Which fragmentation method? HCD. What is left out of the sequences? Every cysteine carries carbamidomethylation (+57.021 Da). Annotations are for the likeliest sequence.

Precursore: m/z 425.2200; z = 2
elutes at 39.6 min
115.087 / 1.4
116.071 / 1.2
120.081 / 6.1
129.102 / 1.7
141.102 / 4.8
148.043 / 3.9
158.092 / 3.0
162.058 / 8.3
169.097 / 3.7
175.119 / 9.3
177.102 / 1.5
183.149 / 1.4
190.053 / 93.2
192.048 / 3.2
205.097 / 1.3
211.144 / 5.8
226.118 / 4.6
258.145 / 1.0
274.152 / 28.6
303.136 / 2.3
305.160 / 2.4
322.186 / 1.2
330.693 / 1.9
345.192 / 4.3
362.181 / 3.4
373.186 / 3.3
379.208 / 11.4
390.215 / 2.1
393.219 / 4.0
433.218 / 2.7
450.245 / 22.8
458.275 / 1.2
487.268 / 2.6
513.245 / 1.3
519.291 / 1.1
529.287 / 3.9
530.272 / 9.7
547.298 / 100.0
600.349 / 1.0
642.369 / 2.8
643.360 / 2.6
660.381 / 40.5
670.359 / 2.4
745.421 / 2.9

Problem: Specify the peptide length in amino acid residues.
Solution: Peptide length = 7 residues.

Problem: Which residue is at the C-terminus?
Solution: Arginine (R)

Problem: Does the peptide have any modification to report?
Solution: Yes. Mods: acetylation on the N-terminus and oxidation on M1.

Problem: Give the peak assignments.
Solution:
mz,ion
175.119,y1
322.186,y2
379.208,y3
450.245,y4
547.298,y5
274.152,y5^2+
660.381,y6
330.693,y6^2+
190.053,b1
303.136,b2
158.092,y1-17
305.160,y2-17
362.181,y3-17
433.218,y4-17
530.272,y5-17
643.360,y6-17
162.058,a1
393.219,precursor-64^2+
141.102,int PA-28
169.097,int PA
177.102,int GF-28
183.149,int LP-28
205.097,int GF
211.144,int LP
226.118,int PAG
373.186,int PAGF
120.081,imm F

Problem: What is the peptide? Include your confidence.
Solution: (ac)-M(ox)LPAGFR (very strong, 99%)